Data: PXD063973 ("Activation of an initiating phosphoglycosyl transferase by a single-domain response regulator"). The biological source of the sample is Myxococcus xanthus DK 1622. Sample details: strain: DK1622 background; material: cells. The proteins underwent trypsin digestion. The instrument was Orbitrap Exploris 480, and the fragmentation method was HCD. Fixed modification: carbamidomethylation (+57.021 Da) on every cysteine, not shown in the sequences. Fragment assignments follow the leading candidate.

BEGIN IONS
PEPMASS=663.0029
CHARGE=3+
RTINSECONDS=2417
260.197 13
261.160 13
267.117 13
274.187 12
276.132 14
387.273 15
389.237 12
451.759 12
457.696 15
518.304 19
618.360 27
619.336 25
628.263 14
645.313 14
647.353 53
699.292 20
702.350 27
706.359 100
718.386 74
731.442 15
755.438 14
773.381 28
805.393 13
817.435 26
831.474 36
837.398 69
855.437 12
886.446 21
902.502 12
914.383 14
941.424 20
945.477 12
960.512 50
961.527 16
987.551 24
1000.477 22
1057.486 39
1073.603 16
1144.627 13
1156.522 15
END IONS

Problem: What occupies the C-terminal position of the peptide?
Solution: That is lysine (K).

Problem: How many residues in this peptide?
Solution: It has 17 residues.

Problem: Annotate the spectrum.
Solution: 706.359: y6+, 837.398: y7+, 1057.486: y9+, 817.435: b7+, 619.336: y5+, 987.551: b9+, 1000.477: y8+, 261.160: b2+, 260.197: y2+, 389.237: y3+

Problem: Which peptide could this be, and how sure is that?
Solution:
- IFQSLLDLGYMSTEELK: 90%